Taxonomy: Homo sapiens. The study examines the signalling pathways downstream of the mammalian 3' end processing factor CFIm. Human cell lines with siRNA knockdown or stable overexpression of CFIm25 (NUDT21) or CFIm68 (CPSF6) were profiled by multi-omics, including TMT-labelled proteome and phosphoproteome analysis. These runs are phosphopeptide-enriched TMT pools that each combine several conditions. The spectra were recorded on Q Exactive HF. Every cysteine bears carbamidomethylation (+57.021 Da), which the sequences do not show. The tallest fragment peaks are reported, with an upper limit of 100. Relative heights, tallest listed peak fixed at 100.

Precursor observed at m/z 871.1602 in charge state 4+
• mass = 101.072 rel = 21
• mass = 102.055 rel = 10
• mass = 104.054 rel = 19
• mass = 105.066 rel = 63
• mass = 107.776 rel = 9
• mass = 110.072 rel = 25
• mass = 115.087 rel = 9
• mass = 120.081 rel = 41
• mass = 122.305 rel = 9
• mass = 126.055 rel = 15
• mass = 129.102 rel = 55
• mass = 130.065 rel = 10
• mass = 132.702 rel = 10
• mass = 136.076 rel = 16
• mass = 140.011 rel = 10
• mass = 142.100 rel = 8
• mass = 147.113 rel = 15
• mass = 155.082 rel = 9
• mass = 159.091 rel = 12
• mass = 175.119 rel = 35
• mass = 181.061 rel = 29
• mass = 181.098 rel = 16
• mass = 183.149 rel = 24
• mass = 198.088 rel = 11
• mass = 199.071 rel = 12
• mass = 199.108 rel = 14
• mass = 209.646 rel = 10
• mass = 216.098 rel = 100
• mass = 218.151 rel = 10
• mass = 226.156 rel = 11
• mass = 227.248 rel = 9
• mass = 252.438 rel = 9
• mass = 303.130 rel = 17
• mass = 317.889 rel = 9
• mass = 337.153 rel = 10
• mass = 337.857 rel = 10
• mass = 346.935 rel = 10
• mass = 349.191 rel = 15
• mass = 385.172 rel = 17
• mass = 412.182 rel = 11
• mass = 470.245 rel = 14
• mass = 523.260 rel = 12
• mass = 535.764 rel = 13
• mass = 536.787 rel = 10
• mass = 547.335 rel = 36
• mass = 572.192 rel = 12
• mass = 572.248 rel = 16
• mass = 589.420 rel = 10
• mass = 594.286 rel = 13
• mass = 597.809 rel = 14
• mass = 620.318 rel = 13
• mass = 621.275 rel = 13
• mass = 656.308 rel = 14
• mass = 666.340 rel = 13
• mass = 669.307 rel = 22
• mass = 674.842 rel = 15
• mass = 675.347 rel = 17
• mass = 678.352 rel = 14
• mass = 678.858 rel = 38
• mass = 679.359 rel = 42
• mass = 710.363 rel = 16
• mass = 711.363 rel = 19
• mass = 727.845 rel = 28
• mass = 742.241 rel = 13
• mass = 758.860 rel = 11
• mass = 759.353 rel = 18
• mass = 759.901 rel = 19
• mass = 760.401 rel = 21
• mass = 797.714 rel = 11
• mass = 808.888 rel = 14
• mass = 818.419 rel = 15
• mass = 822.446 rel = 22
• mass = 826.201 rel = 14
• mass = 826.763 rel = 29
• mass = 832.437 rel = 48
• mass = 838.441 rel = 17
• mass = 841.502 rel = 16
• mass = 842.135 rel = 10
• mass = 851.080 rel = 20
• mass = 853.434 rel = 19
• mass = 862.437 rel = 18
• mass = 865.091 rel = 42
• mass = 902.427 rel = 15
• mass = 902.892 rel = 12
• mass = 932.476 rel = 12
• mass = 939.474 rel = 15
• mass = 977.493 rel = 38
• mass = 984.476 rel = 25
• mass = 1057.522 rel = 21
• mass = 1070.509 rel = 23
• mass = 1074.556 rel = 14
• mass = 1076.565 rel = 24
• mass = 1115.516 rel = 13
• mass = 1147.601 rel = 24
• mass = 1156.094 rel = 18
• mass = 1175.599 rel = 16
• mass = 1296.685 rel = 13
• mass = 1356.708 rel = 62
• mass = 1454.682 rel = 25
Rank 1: no peptide assigned